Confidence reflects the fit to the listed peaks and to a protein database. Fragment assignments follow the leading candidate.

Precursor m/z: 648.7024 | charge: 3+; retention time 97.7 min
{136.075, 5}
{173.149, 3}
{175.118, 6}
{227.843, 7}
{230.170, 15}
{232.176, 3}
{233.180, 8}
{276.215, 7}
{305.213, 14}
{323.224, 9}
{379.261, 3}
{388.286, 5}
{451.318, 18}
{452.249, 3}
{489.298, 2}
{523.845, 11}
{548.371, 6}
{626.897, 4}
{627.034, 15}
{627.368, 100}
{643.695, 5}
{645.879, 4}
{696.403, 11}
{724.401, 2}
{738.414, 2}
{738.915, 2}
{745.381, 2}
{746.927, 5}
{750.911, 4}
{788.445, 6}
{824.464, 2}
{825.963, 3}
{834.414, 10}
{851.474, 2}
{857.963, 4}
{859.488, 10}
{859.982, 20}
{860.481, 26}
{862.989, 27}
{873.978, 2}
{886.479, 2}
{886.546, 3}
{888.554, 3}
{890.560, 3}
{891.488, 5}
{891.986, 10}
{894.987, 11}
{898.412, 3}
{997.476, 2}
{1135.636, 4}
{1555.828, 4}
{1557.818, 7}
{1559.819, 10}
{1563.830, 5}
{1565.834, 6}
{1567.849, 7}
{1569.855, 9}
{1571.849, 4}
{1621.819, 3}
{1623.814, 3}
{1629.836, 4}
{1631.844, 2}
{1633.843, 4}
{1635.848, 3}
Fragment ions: 451.32: y1+ +K(tmtpro); 523.85: y3++ +YK(tmtpro); 645.88: y5++ +ED; 696.40: y6++ +T; 746.93: y7++ +T; 452.25: b1+ +(tmtpro)-M(ox); 898.41: b5+; 738.41: y7-NH3++; 489.30: b2-CH4SO+; 834.41: b5-CH4SO+; 997.48: b6-CH4SO+; 627.37: parent-CH4SO+++; 136.08: imm. Y; 305.21: whole tag; 738.92: y7-NH3++ 13C
Best match: (tmtpro)-M(ox)TTEDYK(tmtpro)K(tmtpro)
Posterior probability: 0.90
Alternative assignments: none in contention
Modifications: a TMTpro tag on the N-terminus, oxidation on M1, a TMTpro tag on K7 and a TMTpro tag on K8; Precursor mass error: -0.1 ppm; Matched intensity: 38%; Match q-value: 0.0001; Protein: Zinc finger protein 185 (ZNF185, O15231); Location: 136-143; Organism: Homo sapiens; Stretches of unproven order: E4-D5, Y6-K7

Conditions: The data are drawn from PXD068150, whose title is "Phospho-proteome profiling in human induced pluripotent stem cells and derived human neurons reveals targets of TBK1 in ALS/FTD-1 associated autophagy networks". The origin of the sample is Homo sapiens. The peptides result from digestion with trypsin. For these spectra the fragmentation method was HCD.